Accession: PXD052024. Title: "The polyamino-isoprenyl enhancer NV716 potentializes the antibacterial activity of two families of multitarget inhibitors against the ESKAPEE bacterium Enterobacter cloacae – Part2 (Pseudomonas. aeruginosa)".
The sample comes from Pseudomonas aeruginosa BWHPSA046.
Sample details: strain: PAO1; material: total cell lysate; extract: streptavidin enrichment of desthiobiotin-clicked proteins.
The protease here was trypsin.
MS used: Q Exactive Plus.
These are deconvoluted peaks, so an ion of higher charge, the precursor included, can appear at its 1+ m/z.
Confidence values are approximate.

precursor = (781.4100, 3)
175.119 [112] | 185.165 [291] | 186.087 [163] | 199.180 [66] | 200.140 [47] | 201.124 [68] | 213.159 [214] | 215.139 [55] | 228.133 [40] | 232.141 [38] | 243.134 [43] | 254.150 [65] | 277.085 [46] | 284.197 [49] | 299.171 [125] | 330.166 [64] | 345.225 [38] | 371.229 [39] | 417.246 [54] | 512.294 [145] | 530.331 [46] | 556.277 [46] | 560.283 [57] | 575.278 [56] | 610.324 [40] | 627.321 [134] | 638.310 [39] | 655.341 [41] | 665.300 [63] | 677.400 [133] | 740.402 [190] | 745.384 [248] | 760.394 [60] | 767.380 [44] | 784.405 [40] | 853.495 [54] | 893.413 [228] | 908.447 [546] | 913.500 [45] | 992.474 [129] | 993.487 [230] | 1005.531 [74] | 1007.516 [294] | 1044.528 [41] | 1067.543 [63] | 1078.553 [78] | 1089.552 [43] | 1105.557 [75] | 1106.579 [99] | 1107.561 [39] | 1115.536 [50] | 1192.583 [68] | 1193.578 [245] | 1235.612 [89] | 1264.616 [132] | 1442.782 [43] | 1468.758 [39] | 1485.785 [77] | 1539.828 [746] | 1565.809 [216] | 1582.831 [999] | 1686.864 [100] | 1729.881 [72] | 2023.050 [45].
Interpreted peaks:
- y1, 175.119
- a2, 185.165
- internal SL, 201.124
- b2, 213.159
- internal LE-CO, 215.139
- internal LE, 243.134
- internal EM(ox), 277.085
- b3, 284.197
- internal SLE, 330.166
- b4, 371.229
- y4, 512.294
- y5, 627.321
- y6, 740.402
- b13^2, 745.384
- b7, 760.394
- y7, 853.495
- b18-NH3^2, 1007.516
- y12-NH3, 1468.758
- y12, 1485.785
- y13-NH3, 1565.809
- y13, 1582.831
- y14, 1729.881
Potential peptides:
1. VLASLEM(ox)PPSYNK(carb)LLDSLHR: 80%